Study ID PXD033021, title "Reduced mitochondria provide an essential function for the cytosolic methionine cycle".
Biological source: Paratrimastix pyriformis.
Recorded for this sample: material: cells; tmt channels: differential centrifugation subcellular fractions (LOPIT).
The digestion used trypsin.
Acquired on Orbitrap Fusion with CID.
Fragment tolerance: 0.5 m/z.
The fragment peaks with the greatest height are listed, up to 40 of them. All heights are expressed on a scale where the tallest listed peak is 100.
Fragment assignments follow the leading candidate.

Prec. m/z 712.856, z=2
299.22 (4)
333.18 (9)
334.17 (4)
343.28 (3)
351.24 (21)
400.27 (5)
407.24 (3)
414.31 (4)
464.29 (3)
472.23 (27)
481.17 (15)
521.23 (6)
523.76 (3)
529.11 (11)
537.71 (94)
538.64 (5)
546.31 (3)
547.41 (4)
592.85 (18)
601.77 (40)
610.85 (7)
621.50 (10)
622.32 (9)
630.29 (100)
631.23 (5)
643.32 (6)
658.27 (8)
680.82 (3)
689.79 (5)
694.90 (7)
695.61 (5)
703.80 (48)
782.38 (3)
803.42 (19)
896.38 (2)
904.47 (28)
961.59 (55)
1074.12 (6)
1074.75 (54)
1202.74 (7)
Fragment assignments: 961.59 is b7, 1074.75 is b8, 703.80 is p-H2O++, 904.47 is b6, 351.24 is y3, 803.42 is b5, 529.11 is b3, 333.18 is y3-H2O, 1202.74 is b9, 643.32 is b4, 521.23 is y5, 414.31 is b2, 464.29 is y4, 343.28 is b1, 782.38 is y7, 896.38 is y8
Rank 1: (tmt)-LADNC(cam)TGLQGF
Confidence in the match: very strong
Modified residues: a TMT 6/10/11-plex tag on the N-terminus and carbamidomethylation on C5; Molecular formula: C58[13C]4H98N15[15N]O20S; Intensity explained: 42%; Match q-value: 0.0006; Observed mass: 1423.697 Da; Peptide ends: one end was not made by the enzyme